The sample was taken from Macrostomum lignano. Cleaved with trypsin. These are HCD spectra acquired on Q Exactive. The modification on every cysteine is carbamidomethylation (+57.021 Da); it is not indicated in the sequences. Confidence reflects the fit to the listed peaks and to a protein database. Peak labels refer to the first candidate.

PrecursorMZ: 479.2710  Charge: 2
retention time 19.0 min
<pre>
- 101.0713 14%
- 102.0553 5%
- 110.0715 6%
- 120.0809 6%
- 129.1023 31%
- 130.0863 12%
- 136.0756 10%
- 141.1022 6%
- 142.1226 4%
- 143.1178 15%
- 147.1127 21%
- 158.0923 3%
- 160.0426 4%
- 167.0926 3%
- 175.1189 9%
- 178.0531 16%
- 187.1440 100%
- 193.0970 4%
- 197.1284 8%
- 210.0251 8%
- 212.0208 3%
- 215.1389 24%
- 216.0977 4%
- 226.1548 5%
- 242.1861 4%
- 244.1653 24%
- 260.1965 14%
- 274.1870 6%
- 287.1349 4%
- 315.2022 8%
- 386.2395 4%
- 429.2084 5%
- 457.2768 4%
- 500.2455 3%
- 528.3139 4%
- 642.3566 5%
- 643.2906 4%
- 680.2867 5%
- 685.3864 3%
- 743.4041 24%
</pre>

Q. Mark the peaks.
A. y1 +K at 147.1127, y2 +P at 244.1653, y3 +A at 315.2022, y4 +A at 386.2395, y5 +A at 457.2768, y6 +A at 528.3139, y7 +N at 642.3566, y8 +T at 743.4041, b2 +TI at 215.1389, y1-H2O at 129.1023, y1-NH3 at 130.0863, y2-H2O at 226.1548, b2-H2O at 197.1284, a2 at 187.1440, int. TN at 216.0977, int. TNA at 287.1349

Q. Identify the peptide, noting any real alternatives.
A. TITNAAAAPK (confident)

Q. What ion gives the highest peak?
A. The ion a2 gives the peak at m/z 187.1440; it corresponds to the first 2 residues (TI), charge 1+, minus CO.